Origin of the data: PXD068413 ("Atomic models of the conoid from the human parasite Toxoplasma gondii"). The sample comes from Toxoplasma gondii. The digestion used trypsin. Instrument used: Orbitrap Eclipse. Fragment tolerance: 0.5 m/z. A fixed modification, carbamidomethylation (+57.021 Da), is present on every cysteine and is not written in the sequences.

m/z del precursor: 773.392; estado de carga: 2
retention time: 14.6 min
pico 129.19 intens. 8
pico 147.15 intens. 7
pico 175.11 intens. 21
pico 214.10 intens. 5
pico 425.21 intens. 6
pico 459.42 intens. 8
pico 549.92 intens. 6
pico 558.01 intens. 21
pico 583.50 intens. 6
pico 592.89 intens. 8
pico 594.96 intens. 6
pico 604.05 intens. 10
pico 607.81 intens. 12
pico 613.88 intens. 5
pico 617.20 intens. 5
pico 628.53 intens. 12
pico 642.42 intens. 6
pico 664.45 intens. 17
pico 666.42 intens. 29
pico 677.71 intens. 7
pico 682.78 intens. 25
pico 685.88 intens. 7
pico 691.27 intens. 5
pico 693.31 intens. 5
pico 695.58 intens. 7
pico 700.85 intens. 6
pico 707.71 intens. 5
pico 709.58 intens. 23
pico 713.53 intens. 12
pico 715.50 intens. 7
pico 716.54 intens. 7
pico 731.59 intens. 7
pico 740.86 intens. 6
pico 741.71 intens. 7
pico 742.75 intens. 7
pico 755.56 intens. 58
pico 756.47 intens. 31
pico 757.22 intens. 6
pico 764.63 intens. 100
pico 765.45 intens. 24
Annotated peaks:
| m/z | ion |
|---|---|
| 147.15 | y1 +K |
| 459.42 | y4 +NVV |
| 709.58 | y13^2 |
| 628.53 | b6 |
| 129.19 | y1-18 |
| 425.21 | b4-17 |
| 764.63 | prec-18^2 |
Candidate: QPDTGETTEKNVVK
Est. probability: 0.90
PTMs: none | Molecular formula: C64H108N18O26 | Calculated monoisotopic mass: 1544.7682 Da | Share of listed intensity explained: 29% | Backbone bonds with an ion: 4 of 13 | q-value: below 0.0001 | Source protein: Uncharacterized protein (TGME49_234270, S8GEH3) | Measured neutral mass: 1544.769 Da